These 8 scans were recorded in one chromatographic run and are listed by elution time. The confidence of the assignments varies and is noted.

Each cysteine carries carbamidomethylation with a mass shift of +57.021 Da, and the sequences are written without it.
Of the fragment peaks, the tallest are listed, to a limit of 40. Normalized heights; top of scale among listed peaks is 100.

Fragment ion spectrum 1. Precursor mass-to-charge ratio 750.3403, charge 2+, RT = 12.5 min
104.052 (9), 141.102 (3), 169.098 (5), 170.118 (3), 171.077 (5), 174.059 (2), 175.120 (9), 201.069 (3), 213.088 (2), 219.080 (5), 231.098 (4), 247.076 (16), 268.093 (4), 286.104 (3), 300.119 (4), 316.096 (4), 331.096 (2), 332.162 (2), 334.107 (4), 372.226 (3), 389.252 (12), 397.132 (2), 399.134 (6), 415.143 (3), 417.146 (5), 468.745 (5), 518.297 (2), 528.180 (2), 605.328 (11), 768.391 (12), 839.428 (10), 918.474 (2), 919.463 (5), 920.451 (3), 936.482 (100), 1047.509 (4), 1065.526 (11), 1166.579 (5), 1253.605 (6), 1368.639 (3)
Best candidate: MDSTEPAYSEK[hydroxyisobutyryl]R (90%)
Theoretical neutral mass: 1498.6610 Da; Precursor mass error: +3.4 ppm; Backbone bonds with an ion: 11 of 11
Marked peaks:
104.052 9 immonium M
141.102 3 int(PA-CO)
169.098 5 int(PA)
170.118 3 ?
171.077 5 ?
174.059 2 ?
175.120 9 y_1
201.069 3 ?
213.088 2 int(TE-H2O)
219.080 5 a_2
231.098 4 int(TE)
247.076 16 b_2
268.093 4 ?
286.104 3 ?
300.119 4 ?
316.096 4 b_3-H2O
331.096 2 ?
332.162 2 int(PAY)
334.107 4 b_3
372.226 3 y_2-NH3
389.252 12 y_2
397.132 2 ?
399.134 6 ?
415.143 3 ?
417.146 5 b_4-H2O
468.745 5 y_7^2
518.297 2 y_3
528.180 2 ?
605.328 11 y_4
768.391 12 y_5
839.428 10 y_6
918.474 2 y_7-H2O
919.463 5 y_7-NH3
920.451 3 ?
936.482 100 y_7
1047.509 4 y_8-H2O
1065.526 11 y_8
1166.579 5 y_9
1253.605 6 y_10
1368.639 3 y_11

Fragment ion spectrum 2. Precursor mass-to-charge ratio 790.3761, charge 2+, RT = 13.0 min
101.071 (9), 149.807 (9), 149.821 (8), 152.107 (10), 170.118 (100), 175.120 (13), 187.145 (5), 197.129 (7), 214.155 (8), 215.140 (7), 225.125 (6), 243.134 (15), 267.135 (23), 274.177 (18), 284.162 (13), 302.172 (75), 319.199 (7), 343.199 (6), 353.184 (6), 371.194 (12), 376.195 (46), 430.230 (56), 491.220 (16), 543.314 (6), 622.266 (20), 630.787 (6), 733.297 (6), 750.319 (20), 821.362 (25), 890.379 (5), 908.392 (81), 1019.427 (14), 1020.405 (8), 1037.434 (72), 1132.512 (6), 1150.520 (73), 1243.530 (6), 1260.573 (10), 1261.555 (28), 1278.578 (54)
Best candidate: SK[hydroxyisobutyryl]QLESAQMDSNR (90%)
Theoretical neutral mass: 1578.7308 Da; Precursor mass error: +4.3 ppm; Backbone bonds with an ion: 10 of 12
Marked peaks:
101.071 9 immonium Q
149.807 9 ?
149.821 8 ?
152.107 10 ?
170.118 100 ?
175.120 13 y_1
187.145 5 ?
197.129 7 ?
214.155 8 ?
215.140 7 int(LE-CO)
225.125 6 int(LE-H2O)
243.134 15 int(LE)
267.135 23 ?
274.177 18 a_2
284.162 13 b_2-H2O
302.172 75 b_2
319.199 7 ?
343.199 6 int(K[hydroxyisobutyryl]Q)
353.184 6 ?
371.194 12 b_6-H2O^2
376.195 46 y_3
430.230 56 b_3
491.220 16 y_4
543.314 6 b_4
622.266 20 y_5
630.787 6 y_11-H2O^2
733.297 6 y_6-NH3
750.319 20 y_6
821.362 25 y_7
890.379 5 y_8-H2O
908.392 81 y_8
1019.427 14 y_9-H2O
1020.405 8 y_9-NH3
1037.434 72 y_9
1132.512 6 y_10-H2O
1150.520 73 y_10
1243.530 6 ?
1260.573 10 y_11-H2O
1261.555 28 y_11-NH3
1278.578 54 y_11

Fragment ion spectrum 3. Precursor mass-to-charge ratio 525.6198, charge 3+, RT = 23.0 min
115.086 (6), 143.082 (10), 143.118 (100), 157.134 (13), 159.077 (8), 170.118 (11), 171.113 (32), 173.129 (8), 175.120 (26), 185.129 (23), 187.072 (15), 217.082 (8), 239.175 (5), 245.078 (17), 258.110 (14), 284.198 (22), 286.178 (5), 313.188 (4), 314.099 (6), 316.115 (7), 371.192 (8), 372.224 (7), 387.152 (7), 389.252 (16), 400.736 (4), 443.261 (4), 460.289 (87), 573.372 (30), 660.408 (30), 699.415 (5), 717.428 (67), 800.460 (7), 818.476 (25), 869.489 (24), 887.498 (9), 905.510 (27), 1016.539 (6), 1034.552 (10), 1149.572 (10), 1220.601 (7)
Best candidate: GILAADESTGSIAK[hydroxyisobutyryl]R (90%)
Theoretical neutral mass: 1573.8311 Da; Precursor mass error: +4.1 ppm; Backbone bonds with an ion: 12 of 14
Marked peaks:
115.086 6 int(AA-CO)
143.082 10 int(AA)
143.118 100 a_2
157.134 13 int(LA-CO)
159.077 8 int(TG)
170.118 11 ?
171.113 32 b_2
173.129 8 ?
175.120 26 y_1
185.129 23 int(LA)
187.072 15 int(AD)
217.082 8 int(ES)
239.175 5 ?
245.078 17 int(DE)
258.110 14 int(AAD)
284.198 22 b_3
286.178 5 int(AK[hydroxyisobutyryl])
313.188 4 ?
314.099 6 ?
316.115 7 int(ADE)
371.192 8 int(LAAD)
372.224 7 y_2-NH3
387.152 7 int(AADE)
389.252 16 y_2
400.736 4 y_7-H2O^2
443.261 4 y_3-NH3
460.289 87 y_3
573.372 30 y_4
660.408 30 y_5
699.415 5 y_6-H2O
717.428 67 y_6
800.460 7 y_7-H2O
818.476 25 y_7
869.489 24 ?
887.498 9 y_8-H2O
905.510 27 y_8
1016.539 6 y_9-H2O
1034.552 10 y_9
1149.572 10 y_10
1220.601 7 ?

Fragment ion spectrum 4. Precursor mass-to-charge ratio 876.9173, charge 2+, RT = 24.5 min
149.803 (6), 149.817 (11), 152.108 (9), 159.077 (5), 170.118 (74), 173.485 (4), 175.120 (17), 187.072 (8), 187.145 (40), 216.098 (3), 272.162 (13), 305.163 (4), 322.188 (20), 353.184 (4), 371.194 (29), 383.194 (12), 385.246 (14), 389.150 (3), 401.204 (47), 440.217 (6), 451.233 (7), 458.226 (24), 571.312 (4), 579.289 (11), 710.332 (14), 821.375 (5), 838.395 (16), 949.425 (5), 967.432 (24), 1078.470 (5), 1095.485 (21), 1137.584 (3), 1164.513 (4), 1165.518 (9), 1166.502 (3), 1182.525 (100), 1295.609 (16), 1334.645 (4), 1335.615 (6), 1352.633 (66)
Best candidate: DAK[hydroxyisobutyryl]GISQEQMQEFR (90%)
Theoretical neutral mass: 1751.8148 Da; Precursor mass error: +3.0 ppm; Backbone bonds with an ion: 12 of 13
Marked peaks:
149.803 6 ?
149.817 11 ?
152.108 9 ?
159.077 5 a_2
170.118 74 ?
173.485 4 ?
175.120 17 y_1
187.072 8 b_2
187.145 40 ?
216.098 3 int(SQ)
272.162 13 int(K[hydroxyisobutyryl]G)
305.163 4 y_2-NH3
322.188 20 y_2
353.184 4 ?
371.194 29 ?
383.194 12 b_3-H2O
385.246 14 int(K[hydroxyisobutyryl]GI)
389.150 3 int(EQM)
401.204 47 b_3
440.217 6 b_4-H2O
451.233 7 y_3
458.226 24 b_4
571.312 4 b_5
579.289 11 y_4
710.332 14 y_5
821.375 5 ?
838.395 16 y_6
949.425 5 y_7-H2O
967.432 24 y_7
1078.470 5 y_8-NH3
1095.485 21 y_8
1137.584 3 ?
1164.513 4 y_9-H2O
1165.518 9 ?
1166.502 3 ?
1182.525 100 y_9
1295.609 16 y_10
1334.645 4 ?
1335.615 6 y_11-NH3
1352.633 66 y_11

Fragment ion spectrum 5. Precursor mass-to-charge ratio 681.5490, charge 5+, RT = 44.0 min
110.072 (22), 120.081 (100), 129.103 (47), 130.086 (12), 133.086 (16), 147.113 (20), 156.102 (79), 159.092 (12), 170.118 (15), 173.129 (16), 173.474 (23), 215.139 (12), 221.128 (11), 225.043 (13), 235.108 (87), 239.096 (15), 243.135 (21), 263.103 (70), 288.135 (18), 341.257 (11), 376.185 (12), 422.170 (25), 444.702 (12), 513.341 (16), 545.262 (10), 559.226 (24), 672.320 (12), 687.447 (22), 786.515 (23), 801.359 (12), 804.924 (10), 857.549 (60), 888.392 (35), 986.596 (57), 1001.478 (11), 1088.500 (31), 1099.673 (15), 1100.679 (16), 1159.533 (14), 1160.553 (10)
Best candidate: KVITAFNDGLNHLDSLK[Lactyl]GTFASLSELHCDK selected as M+1 (40%)
Marked peaks:
110.072 22 immonium H
120.081 100 immonium F
129.103 47 y_1-H2O
130.086 12 y_1-NH3
133.086 16 ?
147.113 20 y_1
156.102 79 ?
159.092 12 ?
170.118 15 ?
173.129 16 ?
173.474 23 ?
215.139 12 ?
221.128 11 ?
225.043 13 ?
235.108 87 ?
239.096 15 ?
243.135 21 ?
263.103 70 ?
288.135 18 ?
341.257 11 b_3
376.185 12 ?
422.170 25 y_3
444.702 12 y_7^2
513.341 16 b_5
545.262 10 ?
559.226 24 y_4
672.320 12 y_5
687.447 22 ?
786.515 23 ?
801.359 12 y_6
804.924 10 ?
857.549 60 ?
888.392 35 y_7
986.596 57 ?
1001.478 11 y_8
1088.500 31 y_9
1099.673 15 ?
1100.679 16 ?
1159.533 14 y_10
1160.553 10 ?

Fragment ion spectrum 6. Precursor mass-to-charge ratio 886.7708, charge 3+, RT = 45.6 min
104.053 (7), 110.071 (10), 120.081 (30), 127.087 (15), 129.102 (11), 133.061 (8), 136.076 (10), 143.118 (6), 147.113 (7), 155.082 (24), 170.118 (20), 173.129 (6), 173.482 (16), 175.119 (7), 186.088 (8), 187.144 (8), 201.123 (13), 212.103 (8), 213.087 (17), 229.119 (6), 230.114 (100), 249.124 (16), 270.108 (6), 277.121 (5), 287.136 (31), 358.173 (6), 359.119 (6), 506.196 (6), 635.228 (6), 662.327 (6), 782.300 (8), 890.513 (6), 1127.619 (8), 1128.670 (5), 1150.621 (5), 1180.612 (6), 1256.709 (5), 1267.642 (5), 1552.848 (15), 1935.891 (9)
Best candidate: FEDENFILK[hydroxyisobutyryl]HTGPGILSMANAGPN (40%)
Marked peaks:
104.053 7 immonium M
110.071 10 immonium H
120.081 30 immonium F
127.087 15 int(GP-CO)
129.102 11 ?
133.061 8 y_1
136.076 10 ?
143.118 6 ?
147.113 7 ?
155.082 24 int(GP)
170.118 20 ?
173.129 6 int(LS-CO)
173.482 16 ?
175.119 7 ?
186.088 8 int(AN)
187.144 8 ?
201.123 13 int(LS)
212.103 8 y_2-H2O
213.087 17 y_2-NH3
229.119 6 ?
230.114 100 y_2
249.124 16 a_2
270.108 6 y_3-NH3
277.121 5 b_2
287.136 31 y_3
358.173 6 y_4
359.119 6 int(DEN)
506.196 6 ?
635.228 6 b_5
662.327 6 ?
782.300 8 b_6
890.513 6 ?
1127.619 8 ?
1128.670 5 ?
1150.621 5 ?
1180.612 6 ?
1256.709 5 ?
1267.642 5 ?
1552.848 15 ?
1935.891 9 ?

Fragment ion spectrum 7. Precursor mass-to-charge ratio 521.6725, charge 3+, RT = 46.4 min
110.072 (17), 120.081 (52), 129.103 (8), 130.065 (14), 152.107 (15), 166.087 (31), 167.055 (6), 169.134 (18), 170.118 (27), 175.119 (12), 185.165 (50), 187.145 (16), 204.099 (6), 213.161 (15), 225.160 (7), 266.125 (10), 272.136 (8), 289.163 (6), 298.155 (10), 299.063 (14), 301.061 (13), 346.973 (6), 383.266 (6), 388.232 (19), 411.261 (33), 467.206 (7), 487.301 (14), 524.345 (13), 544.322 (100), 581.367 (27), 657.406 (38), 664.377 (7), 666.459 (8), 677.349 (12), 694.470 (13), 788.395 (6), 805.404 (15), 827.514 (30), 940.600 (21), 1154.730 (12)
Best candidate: VIPVK[hydroxyisobutyryl]LGIIGVVNR (90%)
Theoretical neutral mass: 1561.9919 Da; Precursor mass error: +2.4 ppm; Backbone bonds with an ion: 10 of 13
Marked peaks:
110.072 17 ?
120.081 52 ?
129.103 8 ?
130.065 14 ?
152.107 15 ?
166.087 31 ?
167.055 6 ?
169.134 18 ?
170.118 27 ?
175.119 12 y_1
185.165 50 a_2
187.145 16 ?
204.099 6 ?
213.161 15 b_2
225.160 7 ?
266.125 10 ?
272.136 8 y_2-NH3
289.163 6 y_2
298.155 10 ?
299.063 14 ?
301.061 13 ?
346.973 6 ?
383.266 6 int(IIGV)
388.232 19 y_3
411.261 33 int(PVK[hydroxyisobutyryl])
467.206 7 ?
487.301 14 y_4
524.345 13 int(IPVK[hydroxyisobutyryl])
544.322 100 y_5
581.367 27 int(PVK[hydroxyisobutyryl]LG)
657.406 38 y_6
664.377 7 ?
666.459 8 ?
677.349 12 ?
694.470 13 ?
788.395 6 ?
805.404 15 ?
827.514 30 y_8
940.600 21 y_9
1154.730 12 y_10

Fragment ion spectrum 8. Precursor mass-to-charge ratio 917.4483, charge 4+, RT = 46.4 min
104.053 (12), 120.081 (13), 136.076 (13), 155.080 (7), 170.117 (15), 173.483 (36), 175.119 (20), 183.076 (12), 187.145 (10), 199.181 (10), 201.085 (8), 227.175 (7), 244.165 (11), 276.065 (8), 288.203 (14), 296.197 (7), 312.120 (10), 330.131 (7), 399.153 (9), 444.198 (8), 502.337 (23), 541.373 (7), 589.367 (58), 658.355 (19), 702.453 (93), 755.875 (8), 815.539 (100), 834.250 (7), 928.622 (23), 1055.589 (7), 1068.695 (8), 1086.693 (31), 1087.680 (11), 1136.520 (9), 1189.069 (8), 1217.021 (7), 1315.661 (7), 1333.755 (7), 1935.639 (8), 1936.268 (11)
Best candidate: EAESCDCLQGFQLTHSLGGGTGSGMGTLLISK[hydroxyisobutyryl]IR (40%)
Marked peaks:
104.053 12 immonium M
120.081 13 immonium F
136.076 13 ?
155.080 7 ?
170.117 15 ?
173.483 36 ?
175.119 20 y_1
183.076 12 b_2-H2O
187.145 10 ?
199.181 10 int(LL-CO)
201.085 8 b_2
227.175 7 int(LL)
244.165 11 ?
276.065 8 int(CD)
288.203 14 y_2
296.197 7 ?
312.120 10 b_3-H2O
330.131 7 b_3
399.153 9 b_4-H2O
444.198 8 ?
502.337 23 y_3
541.373 7 ?
589.367 58 y_4
658.355 19 ?
702.453 93 y_5
755.875 8 ?
815.539 100 y_6
834.250 7 b_7-H2O
928.622 23 y_7
1055.589 7 ?
1068.695 8 ?
1086.693 31 y_9
1087.680 11 ?
1136.520 9 ?
1189.069 8 ?
1217.021 7 b_24-NH3^2
1315.661 7 ?
1333.755 7 ?
1935.639 8 ?
1936.268 11 ?

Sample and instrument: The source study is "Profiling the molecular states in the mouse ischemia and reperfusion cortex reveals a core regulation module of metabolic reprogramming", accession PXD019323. Taxon: Mus musculus. Brain tissue lysed in 8 M urea, reduced, alkylated, trypsin digested; lactylpeptides enriched with pan anti-lactyllysine antibody beads; nanoLC (EASY-nLC 1000, 15 cm C18) on Q Exactive Plus, DDA top 12. The protein sample was treated with trypsin for digestion. These are HCD spectra acquired on Q Exactive Plus.